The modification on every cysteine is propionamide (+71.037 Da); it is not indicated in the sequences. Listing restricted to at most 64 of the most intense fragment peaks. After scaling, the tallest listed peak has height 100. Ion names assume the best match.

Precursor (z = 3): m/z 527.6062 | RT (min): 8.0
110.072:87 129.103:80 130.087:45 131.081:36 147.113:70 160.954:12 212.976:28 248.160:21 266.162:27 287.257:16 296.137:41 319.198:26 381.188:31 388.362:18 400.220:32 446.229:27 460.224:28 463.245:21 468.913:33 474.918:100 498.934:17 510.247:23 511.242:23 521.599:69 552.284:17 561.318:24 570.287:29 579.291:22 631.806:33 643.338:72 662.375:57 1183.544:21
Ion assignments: 147.11 -> y1 +K; 248.16 -> y2 +T; 319.20 -> y3 +A; 561.32 -> y5 +LE; 662.38 -> y6 +T; 400.22 -> y7++ +H; 579.29 -> y10++ +QET; 643.34 -> y11++ +K; 474.92 -> y12+++ +H; 296.14 -> b3 +SAH; 552.28 -> b5 +KQ; 460.22 -> b8++ +ETH; 631.81 -> b11++ +TLE; 129.10 -> y1-H2O; 130.09 -> y1-NH3; 570.29 -> y10-H2O++; 131.08 -> a2; 521.60 -> p-H2O+++; 266.16 -> int HK; 110.07 -> imm(H)
Peptide matches:
1) SAHKQETHTLEATK [99%]
Mods: none | Chemical formula: C66H109N21O24 | Calculated monoisotopic mass: 1579.7954 Da | Mass error: +0.8 ppm | Intensity explained: 77% | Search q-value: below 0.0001 | Residues the ladder does not order: S1-A2, E6-T7, L10-E11

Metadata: The analysed material came from Bos taurus. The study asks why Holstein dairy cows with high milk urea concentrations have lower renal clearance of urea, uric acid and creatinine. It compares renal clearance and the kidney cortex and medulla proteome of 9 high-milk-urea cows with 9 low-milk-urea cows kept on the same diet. Experimental condition: strain: German Holstein; material: kidney cortex and medulla; medium: total mixed ration, 15% crude protein. Proteolysis was carried out with trypsin. The experiment used Q Exactive HF as its mass spectrometer.